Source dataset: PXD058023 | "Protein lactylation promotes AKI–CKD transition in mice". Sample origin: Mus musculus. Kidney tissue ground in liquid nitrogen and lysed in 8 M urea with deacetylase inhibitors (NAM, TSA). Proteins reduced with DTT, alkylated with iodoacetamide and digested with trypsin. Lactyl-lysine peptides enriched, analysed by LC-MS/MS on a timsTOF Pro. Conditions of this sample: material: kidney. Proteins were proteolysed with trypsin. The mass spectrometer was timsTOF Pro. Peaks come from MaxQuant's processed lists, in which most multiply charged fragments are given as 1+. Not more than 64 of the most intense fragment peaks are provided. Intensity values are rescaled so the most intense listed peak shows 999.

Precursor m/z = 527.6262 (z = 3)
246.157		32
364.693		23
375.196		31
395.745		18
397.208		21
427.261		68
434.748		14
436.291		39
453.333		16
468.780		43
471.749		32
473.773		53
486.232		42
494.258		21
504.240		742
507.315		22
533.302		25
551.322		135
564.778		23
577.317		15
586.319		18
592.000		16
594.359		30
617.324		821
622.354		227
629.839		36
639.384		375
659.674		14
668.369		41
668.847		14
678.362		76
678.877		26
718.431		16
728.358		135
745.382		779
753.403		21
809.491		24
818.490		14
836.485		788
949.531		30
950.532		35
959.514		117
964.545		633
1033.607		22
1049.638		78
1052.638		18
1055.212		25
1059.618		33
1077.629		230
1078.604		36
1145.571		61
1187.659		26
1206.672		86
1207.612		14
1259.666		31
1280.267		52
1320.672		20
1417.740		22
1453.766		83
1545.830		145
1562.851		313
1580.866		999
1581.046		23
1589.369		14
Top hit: KPPLDAK[hydroxyisobutyryl]QIEEAR [probable, 90%]
PTMs: hydroxyisobutyrylation on K7 | Formula: C69H117N19O23 | Calculated monoisotopic mass: 1579.8570 Da | Precursor neutral mass: 1579.857 Da | Order not fixed by the main ion series: K1-P2, A12-R13
Peak assignments:
y2	246.16
y3	375.20
internal-PLDA	397.21
b4	436.29
y7-NH3^2	471.75
b8-H2O^2	473.77
y4-H2O	486.23
internal-PPLDA	494.26
y4	504.24
b5-H2O	533.30
b5	551.32
y9-NH3^2	564.78
a6	594.36
y5	617.32
b6	622.35
y10^2	629.84
y11^2	678.36
y6-NH3	728.36
y6	745.38
b7	836.49
y7	959.51
b8	964.55
a9	1049.64
b9-H2O	1059.62
b9	1077.63
y9	1145.57
b10	1206.67
precursor	1580.87